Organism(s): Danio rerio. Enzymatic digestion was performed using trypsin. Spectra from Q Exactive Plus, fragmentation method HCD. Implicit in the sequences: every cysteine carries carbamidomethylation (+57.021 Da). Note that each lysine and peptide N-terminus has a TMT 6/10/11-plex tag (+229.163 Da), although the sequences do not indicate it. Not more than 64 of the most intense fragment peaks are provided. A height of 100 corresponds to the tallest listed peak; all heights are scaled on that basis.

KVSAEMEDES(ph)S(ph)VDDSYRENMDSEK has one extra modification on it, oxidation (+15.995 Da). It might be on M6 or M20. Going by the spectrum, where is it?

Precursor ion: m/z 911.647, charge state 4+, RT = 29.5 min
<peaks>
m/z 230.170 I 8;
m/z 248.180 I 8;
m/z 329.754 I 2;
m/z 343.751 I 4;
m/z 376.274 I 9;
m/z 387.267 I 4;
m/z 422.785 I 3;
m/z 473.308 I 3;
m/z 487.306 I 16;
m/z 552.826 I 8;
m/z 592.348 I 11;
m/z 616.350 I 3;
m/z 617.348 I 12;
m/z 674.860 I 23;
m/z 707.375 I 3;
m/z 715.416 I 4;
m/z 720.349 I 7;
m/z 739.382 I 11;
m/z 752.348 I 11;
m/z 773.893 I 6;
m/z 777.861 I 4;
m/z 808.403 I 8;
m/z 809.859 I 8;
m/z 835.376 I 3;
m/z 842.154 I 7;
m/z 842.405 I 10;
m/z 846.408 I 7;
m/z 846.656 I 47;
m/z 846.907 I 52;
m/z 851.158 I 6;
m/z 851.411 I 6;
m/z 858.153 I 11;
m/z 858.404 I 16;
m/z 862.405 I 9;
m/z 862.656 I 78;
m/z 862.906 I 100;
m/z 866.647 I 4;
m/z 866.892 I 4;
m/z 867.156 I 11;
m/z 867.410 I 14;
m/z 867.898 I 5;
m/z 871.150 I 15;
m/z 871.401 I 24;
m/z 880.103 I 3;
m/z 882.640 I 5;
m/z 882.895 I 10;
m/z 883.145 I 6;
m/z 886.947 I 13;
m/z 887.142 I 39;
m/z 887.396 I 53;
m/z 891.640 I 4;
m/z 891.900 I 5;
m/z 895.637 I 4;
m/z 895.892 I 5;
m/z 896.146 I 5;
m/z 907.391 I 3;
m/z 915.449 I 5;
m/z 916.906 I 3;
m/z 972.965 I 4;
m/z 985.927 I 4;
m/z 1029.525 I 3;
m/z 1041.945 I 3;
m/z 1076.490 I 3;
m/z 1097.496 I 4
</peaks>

The site turns out to be M20: KVSAEMEDES(ph)S(ph)VDDSYRENM(ox)DSEK. The ions b7++ at 617.348, b8++ at 674.860 and y10++ at 752.348 fit M20 and not M6.

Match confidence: 98%
Interpreted peaks: {"376.274": "y1", "592.348": "y3", "707.375": "y4", "1097.496": "y7", "752.348": "y10++", "809.859": "y11++", "916.906": "y13++", "343.751": "b2++", "387.267": "b3++", "422.785": "b4++", "487.306": "b5++", "552.826": "b6++", "617.348": "b7++", "674.860": "b8++", "739.382": "b9++", "720.349": "y10-CH4SO++", "777.861": "y11-CH4SO++", "773.893": "b10-H3PO4++", "887.142": "p-H3PO4++++", "907.391": "p-NH3++++", "230.170": "cleaved tag", "887.396": "p-H3PO4++++ isotope"}